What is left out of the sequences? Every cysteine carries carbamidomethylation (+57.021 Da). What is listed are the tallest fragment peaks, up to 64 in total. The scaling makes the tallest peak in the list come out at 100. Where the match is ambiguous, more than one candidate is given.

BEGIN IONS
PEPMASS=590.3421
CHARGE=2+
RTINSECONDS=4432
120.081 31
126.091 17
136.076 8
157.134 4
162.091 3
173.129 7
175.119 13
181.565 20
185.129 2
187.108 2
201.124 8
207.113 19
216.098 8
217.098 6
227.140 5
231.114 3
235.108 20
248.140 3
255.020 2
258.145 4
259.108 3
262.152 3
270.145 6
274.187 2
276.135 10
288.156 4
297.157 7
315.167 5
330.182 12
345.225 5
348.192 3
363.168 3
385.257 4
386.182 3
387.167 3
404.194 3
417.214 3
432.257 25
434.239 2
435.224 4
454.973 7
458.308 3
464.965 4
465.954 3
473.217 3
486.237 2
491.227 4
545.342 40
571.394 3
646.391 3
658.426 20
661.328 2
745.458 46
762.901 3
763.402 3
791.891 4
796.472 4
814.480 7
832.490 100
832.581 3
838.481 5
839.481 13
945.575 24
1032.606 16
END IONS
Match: FSISSILSK(ac)R 0.99
Theoretical neutral mass: 1178.6659 Da
Error: +3.2 ppm
Backbone bonds with an ion: 9 of 9
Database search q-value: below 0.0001
Neutral mass: 1178.670 Da
Assigned peaks: 120.081 [imm(F)] | 126.091 [imm(K(ac)-NH3)] | 173.129 [internal-SI-CO] | 175.119 [y1] | 201.124 [internal-SI] | 207.113 [a2] | 217.098 [b2-H2O] | 235.108 [b2] | 258.145 [internal-SK(ac)] | 270.145 [internal-SIS-H2O] | 288.156 [internal-SIS] | 330.182 [b3-H2O] | 345.225 [y2] | 348.192 [b3] | 417.214 [b4-H2O] | 432.257 [y3] | 435.224 [b4] | 545.342 [y4] | 658.426 [y5] | 745.458 [y6] | 814.480 [y7-H2O] | 832.490 [y7] | 945.575 [y8] | 1032.606 [y9]

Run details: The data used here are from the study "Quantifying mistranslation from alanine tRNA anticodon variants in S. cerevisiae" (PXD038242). Sampled organism(s): Saccharomyces cerevisiae. The sample: material: cells; medium: medium lacking leucine and uracil. The protein sample was treated with trypsin for digestion. Fragmentation: HCD; instrument: Orbitrap Eclipse.